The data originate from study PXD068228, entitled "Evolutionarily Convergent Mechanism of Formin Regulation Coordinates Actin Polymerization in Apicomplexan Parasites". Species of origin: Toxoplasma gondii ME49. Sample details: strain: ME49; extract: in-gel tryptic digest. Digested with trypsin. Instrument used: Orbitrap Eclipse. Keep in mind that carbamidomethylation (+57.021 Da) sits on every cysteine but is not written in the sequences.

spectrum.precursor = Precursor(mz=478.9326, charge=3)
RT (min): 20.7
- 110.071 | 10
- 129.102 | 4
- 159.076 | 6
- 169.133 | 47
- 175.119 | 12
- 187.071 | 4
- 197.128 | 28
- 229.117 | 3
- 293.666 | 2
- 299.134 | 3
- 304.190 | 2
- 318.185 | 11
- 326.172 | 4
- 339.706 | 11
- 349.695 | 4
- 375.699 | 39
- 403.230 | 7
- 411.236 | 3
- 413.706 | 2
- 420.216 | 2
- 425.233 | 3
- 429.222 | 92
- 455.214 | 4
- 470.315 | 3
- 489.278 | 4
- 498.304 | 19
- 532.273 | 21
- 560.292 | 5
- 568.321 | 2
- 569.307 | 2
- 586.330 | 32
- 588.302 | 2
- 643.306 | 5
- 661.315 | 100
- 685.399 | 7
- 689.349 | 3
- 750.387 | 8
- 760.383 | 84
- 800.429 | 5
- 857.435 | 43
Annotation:
- 175.119: y1 +R
- 489.278: y4 +SNL
- 586.330: y5 +P
- 293.666: y5 2+
- 685.399: y6 +V
- 800.429: y7 +D
- 498.304: b4
- 318.185: b5 2+ +H
- 750.387: b6 +D
- 375.699: b6 2+
- 425.233: b7 2+ +V
- 568.321: y5-H2O
- 569.307: y5-NH3
- 299.134: PSN internal
- 110.071: imm. H
Leading candidate: RIVEHDVPSNLR [99%]
Modifications: none
Formula: C61H103N21O19
Precursor mass error: +1.4 ppm
Matched intensity: 25%
Bond coverage: 6 of 11
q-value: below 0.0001
Organism: Toxoplasma gondii
Measured neutral mass: 1433.776 Da
Residues whose order the peaks leave open: R1-E4, S9-L11
Looks chimeric with: VPVEEVER [z=2] - b2 197.128, y3 403.230, y4 532.273, y5 661.315, y6 760.383, y7 857.435